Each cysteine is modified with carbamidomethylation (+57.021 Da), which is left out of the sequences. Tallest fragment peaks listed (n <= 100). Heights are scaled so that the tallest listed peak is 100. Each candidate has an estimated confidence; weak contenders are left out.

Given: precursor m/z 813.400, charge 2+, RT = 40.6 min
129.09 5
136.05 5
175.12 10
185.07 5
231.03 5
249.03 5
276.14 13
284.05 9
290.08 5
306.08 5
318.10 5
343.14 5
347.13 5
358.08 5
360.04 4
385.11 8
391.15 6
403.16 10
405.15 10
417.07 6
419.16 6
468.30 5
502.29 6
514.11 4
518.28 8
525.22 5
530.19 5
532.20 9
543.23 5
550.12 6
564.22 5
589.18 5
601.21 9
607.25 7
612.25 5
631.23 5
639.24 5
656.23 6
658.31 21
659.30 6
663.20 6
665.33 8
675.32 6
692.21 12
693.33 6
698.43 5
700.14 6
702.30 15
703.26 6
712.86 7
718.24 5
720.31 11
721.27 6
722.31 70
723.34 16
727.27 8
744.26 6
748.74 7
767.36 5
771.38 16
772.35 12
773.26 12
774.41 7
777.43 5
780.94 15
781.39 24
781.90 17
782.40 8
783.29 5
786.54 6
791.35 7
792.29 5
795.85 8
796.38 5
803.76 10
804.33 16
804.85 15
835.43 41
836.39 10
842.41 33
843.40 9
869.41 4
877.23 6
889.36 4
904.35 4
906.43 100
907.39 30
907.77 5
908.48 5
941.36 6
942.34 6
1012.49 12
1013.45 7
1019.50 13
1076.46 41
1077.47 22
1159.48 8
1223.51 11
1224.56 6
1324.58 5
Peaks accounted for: 175.12 (y1) | 276.14 (y2) | 405.15 (y3) | 518.28 (y4) | 665.33 (y5) | 722.31 (y6) | 835.43 (y7) | 906.43 (y8) | 1019.50 (y9) | 1076.46 (y10) | 1223.51 (y11) | 612.25 (y11++) | 1324.58 (y12) | 727.27 (y13++) | 403.16 (b4) | 550.12 (b5) | 607.25 (b6) | 720.31 (b7) | 791.35 (b8) | 904.35 (b9) | 284.05 (b3-H2O) | 385.11 (b4-H2O) | 532.20 (b5-H2O) | 589.18 (b6-H2O) | 702.30 (b7-H2O) | 773.26 (b8-H2O) | 804.33 (prec-H2O++) | 703.26 (b7-H2O isotope) | 721.27 (b7 isotope) | 723.34 (y6 isotope) | 774.41 (b8-H2O isotope) | 792.29 (b8 isotope) | 836.39 (y7 isotope) | 907.39 (y8 isotope) | 1077.47 (y10 isotope) | 1224.56 (y11 isotope)
Best match: ATETM[Oxidation]GIALGM[Oxidation]IETR [99%]
Share of listed intensity explained: 54%; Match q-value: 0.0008; Measured neutral mass: 1624.785 Da

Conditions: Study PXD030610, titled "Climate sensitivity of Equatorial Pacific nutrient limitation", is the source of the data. Surface-seawater microbial communities were sampled at five major sites along a tropical Pacific transect running from iron-limited to nitrogen-limited waters, alongside nutrient-addition bioassays and fluorescence measurements. The metaproteomes, focused on Prochlorococcus nutrient-stress and photosystem proteins, were compared across the iron-to-nitrogen limitation transition. Experimental condition: organism: marine plankton community; material: filtered near-surface seawater particles. Digested with trypsin. What were the spectra measured on? Orbitrap Fusion. Fragment m/z values are accurate only to about 0.5.